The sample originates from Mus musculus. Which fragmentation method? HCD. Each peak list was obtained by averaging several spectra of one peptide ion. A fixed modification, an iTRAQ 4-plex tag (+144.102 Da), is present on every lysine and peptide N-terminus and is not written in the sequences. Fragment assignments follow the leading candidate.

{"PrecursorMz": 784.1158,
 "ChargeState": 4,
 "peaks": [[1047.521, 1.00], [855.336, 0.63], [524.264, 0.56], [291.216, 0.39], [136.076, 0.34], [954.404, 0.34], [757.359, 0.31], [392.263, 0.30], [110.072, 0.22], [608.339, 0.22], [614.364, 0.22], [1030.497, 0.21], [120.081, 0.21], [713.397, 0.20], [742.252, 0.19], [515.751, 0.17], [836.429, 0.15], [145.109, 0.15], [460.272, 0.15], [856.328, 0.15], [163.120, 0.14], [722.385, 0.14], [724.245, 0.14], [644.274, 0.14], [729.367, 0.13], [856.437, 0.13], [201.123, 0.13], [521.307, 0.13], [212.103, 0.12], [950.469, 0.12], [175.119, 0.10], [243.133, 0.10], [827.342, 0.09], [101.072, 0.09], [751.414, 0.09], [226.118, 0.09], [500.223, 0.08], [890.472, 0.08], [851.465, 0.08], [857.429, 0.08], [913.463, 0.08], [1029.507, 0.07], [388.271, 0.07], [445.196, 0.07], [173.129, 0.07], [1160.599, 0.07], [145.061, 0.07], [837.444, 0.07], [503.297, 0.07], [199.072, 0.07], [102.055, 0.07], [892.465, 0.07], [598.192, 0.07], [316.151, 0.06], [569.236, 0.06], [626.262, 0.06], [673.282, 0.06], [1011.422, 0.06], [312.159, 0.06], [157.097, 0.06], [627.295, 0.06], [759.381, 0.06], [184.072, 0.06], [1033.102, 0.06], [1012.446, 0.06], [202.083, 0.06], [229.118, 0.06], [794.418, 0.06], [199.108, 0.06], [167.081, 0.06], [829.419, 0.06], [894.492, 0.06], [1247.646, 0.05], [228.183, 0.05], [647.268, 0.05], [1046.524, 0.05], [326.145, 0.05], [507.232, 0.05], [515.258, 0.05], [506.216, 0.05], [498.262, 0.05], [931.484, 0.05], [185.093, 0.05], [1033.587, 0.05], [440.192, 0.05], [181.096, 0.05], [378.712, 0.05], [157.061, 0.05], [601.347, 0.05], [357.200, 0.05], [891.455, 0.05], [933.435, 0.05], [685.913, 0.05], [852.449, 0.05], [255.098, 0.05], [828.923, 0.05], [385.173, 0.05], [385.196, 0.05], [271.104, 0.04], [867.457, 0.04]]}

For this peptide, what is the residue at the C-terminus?
K = lysine.

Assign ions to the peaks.
102.055 imm(E); 145.061 int(SG); 145.109 intact tag; 157.097 int(VG); 173.129 int(SI-CO); 184.072 int(NS-H2O); 201.123 int(SI); 202.083 int(NS); 212.103 int(PN); 229.118 int(DL); 243.133 int(LE); 291.216 y1; 316.151 int(ISD); 326.145 int(PNN); 385.196 b3-H3PO4; 392.263 y2; 440.192 int(PNNN); 445.196 int(SDLE); 500.223 b4-H3PO4; 503.297 y3-H2O; 515.258 y8-H2O++; 515.751 y8-NH3++; 521.307 y3; 524.264 y8++; 598.192 b4; 608.339 y4; 644.274 b6-H3PO4; 722.385 y5; 724.245 b6-H2O; 742.252 b6; 757.359 b7-H3PO4; 827.342 a7; 836.429 y6; 837.444 y6 isotope; 855.336 b7; 856.328 b7 isotope; 856.437 b8-H3PO4; 857.429 b8-H3PO4 isotope; 913.463 b9-H3PO4; 933.435 y7-NH3; 950.469 y7; 954.404 b8; 1011.422 b9; 1029.507 y8-H2O; 1030.497 y8-NH3; 1047.521 y8; 1160.599 y9; 1247.646 y10

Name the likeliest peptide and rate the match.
{"NGS(+79.97)DSGLVGSGSSISDLESLPNNNSETK": "good, 95%"}